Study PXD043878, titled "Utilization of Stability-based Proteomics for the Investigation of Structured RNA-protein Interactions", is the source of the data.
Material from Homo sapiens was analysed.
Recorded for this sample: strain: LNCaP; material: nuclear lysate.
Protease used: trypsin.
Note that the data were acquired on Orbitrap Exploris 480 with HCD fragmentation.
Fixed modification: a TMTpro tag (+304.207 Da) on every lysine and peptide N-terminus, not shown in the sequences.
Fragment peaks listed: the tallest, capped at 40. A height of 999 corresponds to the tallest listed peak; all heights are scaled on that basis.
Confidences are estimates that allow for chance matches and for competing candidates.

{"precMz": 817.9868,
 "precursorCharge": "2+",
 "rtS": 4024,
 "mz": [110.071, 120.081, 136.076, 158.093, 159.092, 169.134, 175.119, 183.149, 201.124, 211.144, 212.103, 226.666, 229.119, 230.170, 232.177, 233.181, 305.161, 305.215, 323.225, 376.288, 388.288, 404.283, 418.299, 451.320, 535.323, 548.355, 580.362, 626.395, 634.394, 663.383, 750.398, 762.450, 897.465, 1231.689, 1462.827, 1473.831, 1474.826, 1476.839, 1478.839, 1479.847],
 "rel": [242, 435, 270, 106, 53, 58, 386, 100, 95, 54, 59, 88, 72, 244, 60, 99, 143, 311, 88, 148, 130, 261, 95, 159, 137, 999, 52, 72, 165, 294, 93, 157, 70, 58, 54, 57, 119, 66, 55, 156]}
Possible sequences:
1. VMVQPIN[+0.9840]LIFR	confident, 99%
Elemental formula: C70[13C]7H128N16[15N]2O18S; Theoretical neutral mass: 1633.9550 Da; Error: +2.5 ppm; Matched intensity: 62%; Bonds covered: 7 of 10; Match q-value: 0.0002; Neutral mass: 1633.959 Da; Order taken from the database: P5-I6, L8-F10
What each peak is:
548.355,y4
120.081,Imm-F
175.119,y1
305.215,intact tag
663.383,y5
404.283,b1
634.394,b3
762.450,b4
376.288,a1
305.161,y2-17
535.323,b2
158.093,y1-17
183.149,internal PI-28
201.124,internal IN[+0.9840]-28
229.119,internal IN[+0.9840]
1231.689,y10
211.144,internal PI